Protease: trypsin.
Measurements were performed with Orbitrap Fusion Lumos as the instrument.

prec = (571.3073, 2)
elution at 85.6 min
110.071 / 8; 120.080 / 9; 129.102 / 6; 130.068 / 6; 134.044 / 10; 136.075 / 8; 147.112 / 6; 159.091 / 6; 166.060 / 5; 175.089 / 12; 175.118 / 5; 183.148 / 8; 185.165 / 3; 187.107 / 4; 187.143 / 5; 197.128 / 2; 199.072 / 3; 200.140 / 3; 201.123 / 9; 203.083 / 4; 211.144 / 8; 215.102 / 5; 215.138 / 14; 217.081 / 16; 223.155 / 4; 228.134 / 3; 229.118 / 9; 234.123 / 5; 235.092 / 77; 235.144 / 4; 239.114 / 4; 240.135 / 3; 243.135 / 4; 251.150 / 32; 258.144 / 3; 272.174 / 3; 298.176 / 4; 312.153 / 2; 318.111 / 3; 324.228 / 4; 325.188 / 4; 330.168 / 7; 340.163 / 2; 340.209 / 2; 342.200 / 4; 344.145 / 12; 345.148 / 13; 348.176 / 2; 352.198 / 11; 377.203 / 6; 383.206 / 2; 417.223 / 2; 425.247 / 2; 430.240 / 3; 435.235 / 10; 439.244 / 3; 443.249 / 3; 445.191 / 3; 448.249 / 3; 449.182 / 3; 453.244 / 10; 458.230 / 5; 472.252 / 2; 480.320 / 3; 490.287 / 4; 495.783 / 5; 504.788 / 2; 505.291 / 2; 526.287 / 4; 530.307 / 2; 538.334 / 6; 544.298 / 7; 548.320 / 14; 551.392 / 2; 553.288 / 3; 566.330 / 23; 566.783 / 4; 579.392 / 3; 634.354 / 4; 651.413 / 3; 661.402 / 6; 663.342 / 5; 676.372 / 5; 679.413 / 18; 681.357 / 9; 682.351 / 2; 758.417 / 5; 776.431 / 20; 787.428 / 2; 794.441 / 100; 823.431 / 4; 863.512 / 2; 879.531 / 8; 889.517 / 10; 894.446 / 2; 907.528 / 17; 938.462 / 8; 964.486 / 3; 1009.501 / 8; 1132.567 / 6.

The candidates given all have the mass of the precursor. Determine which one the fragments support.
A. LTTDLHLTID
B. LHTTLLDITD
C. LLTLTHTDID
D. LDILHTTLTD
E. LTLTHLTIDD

Choice B, LHTTLLDITD.

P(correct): 99%
Fragment annotation: y1+ 134.04, y2+ 235.09, y3+ 348.18, b2+ 251.15, b3+ 352.20, b4+ 453.24, b5+ 566.33, b6+ 679.41, b6++ 340.21, b7+ 794.44, b8+ 907.53, b9++ 504.79, y2-H2O+ 217.08, y3-H2O+ 330.17, y4-H2O+ 445.19, b4-H2O+ 435.24, b5-H2O+ 548.32, b6-H2O+ 661.40, b7-H2O+ 776.43, b8-H2O+ 889.52, b9-H2O++ 495.78, a2+ 223.16, a4+ 425.25, a5+ 538.33, a6+ 651.41, a8+ 879.53, internal TL-CO 187.14, internal TL-H2O 197.13, internal LD-CO 201.12, internal TL 215.14, internal LD 229.12, internal HT 239.11, internal HTT 340.16, internal LLD 342.20, internal TLLD 443.25, H immonium 110.07, b9++ isotope 505.29